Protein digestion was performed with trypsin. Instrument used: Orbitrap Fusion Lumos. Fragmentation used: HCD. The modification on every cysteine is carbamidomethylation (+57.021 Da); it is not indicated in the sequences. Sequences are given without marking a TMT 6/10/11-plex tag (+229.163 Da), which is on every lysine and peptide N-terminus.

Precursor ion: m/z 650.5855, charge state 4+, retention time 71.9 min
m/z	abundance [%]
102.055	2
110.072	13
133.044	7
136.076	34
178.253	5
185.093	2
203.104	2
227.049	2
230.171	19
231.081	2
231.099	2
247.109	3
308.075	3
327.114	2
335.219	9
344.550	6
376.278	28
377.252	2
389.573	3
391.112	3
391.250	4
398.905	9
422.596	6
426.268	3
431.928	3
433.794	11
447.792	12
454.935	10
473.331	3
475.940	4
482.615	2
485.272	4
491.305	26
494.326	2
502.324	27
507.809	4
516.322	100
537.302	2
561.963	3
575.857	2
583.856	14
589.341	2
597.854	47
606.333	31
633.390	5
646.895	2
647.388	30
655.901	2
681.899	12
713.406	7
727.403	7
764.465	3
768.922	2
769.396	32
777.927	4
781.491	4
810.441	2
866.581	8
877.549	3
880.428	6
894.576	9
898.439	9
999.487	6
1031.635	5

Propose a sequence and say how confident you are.
GRPLQLHYVCM(ox)TEYDDK
How sure: 99%
Alternative assignments: nothing close

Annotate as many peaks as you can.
[(102.06, "imm(E)"), (110.07, "imm(H)"), (133.04, "imm(C(cam))"), (136.08, "imm(Y)"), (203.10, "TE-CO internal"), (230.17, "cleaved tag"), (231.10, "TE internal"), (308.08, "CM(ox) internal"), (344.55, "b7+++"), (376.28, "y1"), (391.25, "b5++"), (398.91, "b8+++"), (426.27, "b2-NH3"), (431.93, "b9+++"), (447.79, "b6++"), (485.27, "b10+++"), (491.31, "y2"), (507.81, "b7-NH3++"), (516.32, "b7++"), (589.34, "b8-NH3++"), (597.85, "b8++"), (606.33, "y3"), (647.39, "b9++"), (727.40, "b10++"), (764.47, "b5-NH3"), (769.40, "y4"), (781.49, "b5"), (866.58, "a6"), (877.55, "b6-NH3"), (880.43, "y5-H2O"), (894.58, "b6"), (898.44, "y5"), (999.49, "y6"), (1031.64, "b7")]

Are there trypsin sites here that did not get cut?
Count: 0.